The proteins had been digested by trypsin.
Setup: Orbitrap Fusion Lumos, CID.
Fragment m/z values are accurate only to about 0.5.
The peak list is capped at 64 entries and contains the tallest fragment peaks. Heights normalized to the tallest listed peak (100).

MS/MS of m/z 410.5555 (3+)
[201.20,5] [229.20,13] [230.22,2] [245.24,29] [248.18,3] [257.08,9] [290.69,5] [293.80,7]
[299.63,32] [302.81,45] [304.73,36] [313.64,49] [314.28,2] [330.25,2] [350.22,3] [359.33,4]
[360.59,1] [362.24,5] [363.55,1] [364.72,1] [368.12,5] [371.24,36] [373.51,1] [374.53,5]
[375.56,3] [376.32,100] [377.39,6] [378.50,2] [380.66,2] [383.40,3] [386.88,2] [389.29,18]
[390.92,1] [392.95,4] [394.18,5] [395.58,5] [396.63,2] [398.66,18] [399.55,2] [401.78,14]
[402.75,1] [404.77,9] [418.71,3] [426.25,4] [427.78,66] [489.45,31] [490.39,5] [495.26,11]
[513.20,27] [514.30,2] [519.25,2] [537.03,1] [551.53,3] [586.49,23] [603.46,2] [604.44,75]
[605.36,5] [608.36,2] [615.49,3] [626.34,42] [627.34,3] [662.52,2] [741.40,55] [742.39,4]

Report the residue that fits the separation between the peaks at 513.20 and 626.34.
They sit 113.14 apart, and that matches leucine or isoleucine (L/I) (residue mass 113.08).

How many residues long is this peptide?
8 amino acid residues.

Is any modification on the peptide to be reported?
Yes, as follows: carbamidomethylation on C3 and a TMT 6/10/11-plex tag on K8.

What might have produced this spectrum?
HQC(cam)SIDLK(tmt)
Posterior probability: 99%
Other contenders: none close

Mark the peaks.
376.32: y1
604.44: y3
427.78: b7²⁺
741.40: b6
313.64: b5²⁺
302.81: y3²⁺
626.34: b5
304.73: b5-H2O²⁺
371.24: b6²⁺
489.45: y2
245.24: y2²⁺
513.20: b4
586.49: y3-H2O
495.26: b4-H2O
257.08: b4²⁺
404.77: precursor-H2O³⁺
377.39: y1 isotope
605.36: y3 isotope
490.39: y2 isotope
742.39: b6 isotope
426.25: b3
627.34: b5 isotope
608.36: b5-H2O
514.30: b4 isotope

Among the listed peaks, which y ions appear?
y1, y2 and y3.